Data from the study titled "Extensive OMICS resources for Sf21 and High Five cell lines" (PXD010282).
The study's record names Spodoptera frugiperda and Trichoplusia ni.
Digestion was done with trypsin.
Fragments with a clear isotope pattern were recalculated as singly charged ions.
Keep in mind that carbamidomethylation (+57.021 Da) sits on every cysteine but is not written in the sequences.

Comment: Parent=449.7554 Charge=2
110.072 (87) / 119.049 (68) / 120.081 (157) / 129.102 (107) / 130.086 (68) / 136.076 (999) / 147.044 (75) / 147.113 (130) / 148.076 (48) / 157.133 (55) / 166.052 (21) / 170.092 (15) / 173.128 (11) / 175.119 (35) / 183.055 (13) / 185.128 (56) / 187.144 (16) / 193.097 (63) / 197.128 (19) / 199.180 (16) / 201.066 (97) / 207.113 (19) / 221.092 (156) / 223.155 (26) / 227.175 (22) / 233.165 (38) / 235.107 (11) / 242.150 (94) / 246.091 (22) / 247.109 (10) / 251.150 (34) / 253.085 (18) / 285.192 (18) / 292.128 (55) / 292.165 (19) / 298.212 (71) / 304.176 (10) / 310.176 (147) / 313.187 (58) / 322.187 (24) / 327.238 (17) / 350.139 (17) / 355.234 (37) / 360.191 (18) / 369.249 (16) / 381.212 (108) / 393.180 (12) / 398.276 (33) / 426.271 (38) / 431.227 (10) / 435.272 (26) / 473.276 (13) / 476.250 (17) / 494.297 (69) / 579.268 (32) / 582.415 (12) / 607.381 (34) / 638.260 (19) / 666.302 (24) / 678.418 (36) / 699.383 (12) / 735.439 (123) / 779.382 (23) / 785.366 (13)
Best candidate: YGALLAYK
Match confidence: 0.99
Not ruled out: none
Mods: none
Molecular formula: C44H67N9O11
Error: +0.3 ppm
Intensity explained: 67%
Cleavages seen: 7 of 7
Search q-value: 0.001
Measured neutral mass: 897.496 Da
Order taken from the database: none
Matched peaks:
| m/z | ion |
|---|---|
| 136.076 | Imm-Y |
| 221.092 | b2 |
| 310.176 | y2 |
| 147.113 | y1 |
| 735.439 | y7 |
| 381.212 | y3 |
| 129.102 | y1-18 |
| 242.150 | internal GAL |
| 298.212 | internal ALL |
| 494.297 | y4 |
| 130.086 | y1-17 |
| 193.097 | a2 |
| 185.128 | internal AL |
| 157.133 | internal AL-28 |
| 292.128 | b3 |
| 355.234 | internal GALL |
| 678.418 | y6 |
| 607.381 | y5 |
| 227.175 | internal LL |
| 292.165 | y2-18 |
| 207.113 | internal AY-28 |
| 199.180 | internal LL-28 |
| 369.249 | internal ALLA |
| 235.107 | internal AY |